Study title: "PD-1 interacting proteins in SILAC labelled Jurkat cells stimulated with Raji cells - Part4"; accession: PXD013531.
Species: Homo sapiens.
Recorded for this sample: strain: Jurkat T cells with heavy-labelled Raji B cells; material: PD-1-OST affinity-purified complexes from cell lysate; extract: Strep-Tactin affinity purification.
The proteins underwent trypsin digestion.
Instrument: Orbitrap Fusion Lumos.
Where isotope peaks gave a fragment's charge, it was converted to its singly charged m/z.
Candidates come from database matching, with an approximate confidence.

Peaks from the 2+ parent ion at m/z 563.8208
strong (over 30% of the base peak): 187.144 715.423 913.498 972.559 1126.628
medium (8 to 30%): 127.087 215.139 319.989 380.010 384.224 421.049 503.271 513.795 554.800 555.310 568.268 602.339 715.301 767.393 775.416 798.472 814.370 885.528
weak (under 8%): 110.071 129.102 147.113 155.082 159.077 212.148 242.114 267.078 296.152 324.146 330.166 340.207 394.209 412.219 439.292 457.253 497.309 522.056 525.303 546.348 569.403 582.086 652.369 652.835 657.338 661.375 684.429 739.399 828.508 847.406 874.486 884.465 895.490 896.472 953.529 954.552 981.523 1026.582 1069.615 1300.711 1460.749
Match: GPSGLLVYQGK[Label:13C(6)15N(2)] - 99%
Modifications: a heavy SILAC label on K11; Elemental formula: C45[13C]6H83N11[15N]2O15; Calculated mass: 1125.6274 Da; Precursor error: -0.3 ppm; Bond coverage: 9 of 10; Protein: NADH-cytochrome b5 reductase 3 (CYB5R3, P00387); Protein positions: 144-154; Measured neutral mass: 1125.627 Da
Marked peaks: 1126.628 parent, 715.423 y6, 972.559 y9, 602.339 y5, 503.271 y4, 885.528 y8, 127.087 a2, 384.224 a5, 555.310 parent-NH3++, 155.082 b2, 828.508 y7, 1069.615 y10, 212.148 y2, 242.114 b3, 412.219 b5, 340.207 y3, 954.552 y9-H2O, 394.209 b5-H2O, 525.303 b6, 497.309 a6